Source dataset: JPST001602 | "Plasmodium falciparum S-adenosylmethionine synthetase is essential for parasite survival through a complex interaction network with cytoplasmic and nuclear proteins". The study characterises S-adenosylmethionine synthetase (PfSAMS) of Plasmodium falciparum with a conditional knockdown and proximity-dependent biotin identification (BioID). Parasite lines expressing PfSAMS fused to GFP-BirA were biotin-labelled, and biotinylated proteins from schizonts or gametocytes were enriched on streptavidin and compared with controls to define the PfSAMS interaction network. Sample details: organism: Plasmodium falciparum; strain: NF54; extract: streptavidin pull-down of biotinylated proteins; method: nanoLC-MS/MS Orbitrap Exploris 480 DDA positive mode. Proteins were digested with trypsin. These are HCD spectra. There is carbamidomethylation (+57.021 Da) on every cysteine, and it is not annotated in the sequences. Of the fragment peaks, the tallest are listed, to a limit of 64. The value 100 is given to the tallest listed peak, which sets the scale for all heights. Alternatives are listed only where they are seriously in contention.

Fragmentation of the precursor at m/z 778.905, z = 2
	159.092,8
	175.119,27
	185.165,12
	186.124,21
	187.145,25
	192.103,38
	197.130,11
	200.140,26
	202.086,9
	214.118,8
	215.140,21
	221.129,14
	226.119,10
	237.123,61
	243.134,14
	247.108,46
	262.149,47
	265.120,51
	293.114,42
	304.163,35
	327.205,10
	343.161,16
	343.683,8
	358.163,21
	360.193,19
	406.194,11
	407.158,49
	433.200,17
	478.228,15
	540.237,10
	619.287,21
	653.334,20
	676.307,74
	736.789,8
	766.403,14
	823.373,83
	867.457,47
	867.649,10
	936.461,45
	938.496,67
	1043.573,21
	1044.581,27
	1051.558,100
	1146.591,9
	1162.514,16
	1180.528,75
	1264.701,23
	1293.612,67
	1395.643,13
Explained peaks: 175.119 (y1), 262.149 (y2), 540.237 (y4), 653.334 (y5), 766.403 (y6), 867.457 (y7), 938.496 (y8), 1051.558 (y9), 1264.701 (y11), 293.114 (b2), 407.158 (b3), 265.120 (a2), 327.205 (internal NVL), 343.161 (internal ENV)
ID: YENVLATILYDSR
Chance of being right: 99%
Lower-ranked matches: none found
Monoisotopic mass: 1555.7882 Da
Cleavages seen: 10 of 12
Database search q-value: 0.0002
Observed mass: 1555.795 Da
Order not fixed by the main ion series: Y1-E2, Y10-D11
Probable second peptide in the scan: YTLEDLFGWEER/2 at m/z 779.37, with 304.163 (y2), 619.287 (y4), 676.307 (y5), 823.373 (y6), 936.461 (y7), 1180.528 (y9), 1293.612 (y10)